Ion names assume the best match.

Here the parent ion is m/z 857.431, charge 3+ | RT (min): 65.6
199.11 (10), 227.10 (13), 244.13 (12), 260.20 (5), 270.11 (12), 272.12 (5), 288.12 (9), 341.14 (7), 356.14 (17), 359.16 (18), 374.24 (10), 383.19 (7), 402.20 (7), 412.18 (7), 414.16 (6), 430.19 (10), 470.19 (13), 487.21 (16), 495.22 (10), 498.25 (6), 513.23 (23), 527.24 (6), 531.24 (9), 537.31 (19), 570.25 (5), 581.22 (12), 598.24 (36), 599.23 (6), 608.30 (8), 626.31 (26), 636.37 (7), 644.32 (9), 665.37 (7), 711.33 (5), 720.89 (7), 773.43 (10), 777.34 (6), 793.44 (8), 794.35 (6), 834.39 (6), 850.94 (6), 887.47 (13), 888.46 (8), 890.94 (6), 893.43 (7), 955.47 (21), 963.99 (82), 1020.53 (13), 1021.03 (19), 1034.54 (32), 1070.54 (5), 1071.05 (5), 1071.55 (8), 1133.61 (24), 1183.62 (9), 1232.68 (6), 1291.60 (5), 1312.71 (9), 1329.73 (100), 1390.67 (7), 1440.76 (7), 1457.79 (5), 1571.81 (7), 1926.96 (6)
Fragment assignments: 199.11 internal PE-CO; 227.10 internal PE; 244.13 b3; 260.20 y2; 270.11 internal N[+0.9840]AT-H2O; 272.12 internal GVN[+0.9840]; 288.12 internal N[+0.9840]AT; 341.14 b4-H2O; 356.14 internal PEE; 359.16 b4; 374.24 y3; 402.20 a5; 412.18 b5-H2O; 430.19 b5; 470.19 internal PEEN; 513.23 b6-H2O; 531.24 b6; 537.31 y4; 598.24 internal PEENQ; 626.31 b7-H2O; 636.37 y5; 644.32 b7; 665.37 y11++; 720.89 y12-NH3++; 773.43 y6; 850.94 y14++; 887.47 y7; 955.47 y16-NH3++; 963.99 y16++; 1020.53 y17++; 1021.03 y17++ M+1; 1034.54 y8; 1071.05 y18++; 1071.55 y18++ M+1; 1133.61 y9; 1232.68 y10; 1312.71 y11-NH3; 1329.73 y11; 1440.76 y12-NH3; 1457.79 y12; 1926.96 y16
Top hit: SGVN[+0.9840]ATLPEENQPVVFNHVYNIK (confident, 99%)
PTMs: deamidation on N4
Theoretical neutral mass: 2569.2813 Da
Matched intensity: 80%
Organism: Homo sapiens
Neutral mass: 2569.271 Da

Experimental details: Sample origin: Homo sapiens. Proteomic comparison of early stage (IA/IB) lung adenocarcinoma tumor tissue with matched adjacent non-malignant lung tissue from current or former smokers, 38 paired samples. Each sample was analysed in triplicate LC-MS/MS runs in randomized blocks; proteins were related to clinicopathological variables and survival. Sample details: material: lung tissue; clinical group: lung adenocarcinoma tumor; method: nanoLC-MS/MS, Q Exactive Plus, data-dependent, label-free. Precursor fragmentation: HCD.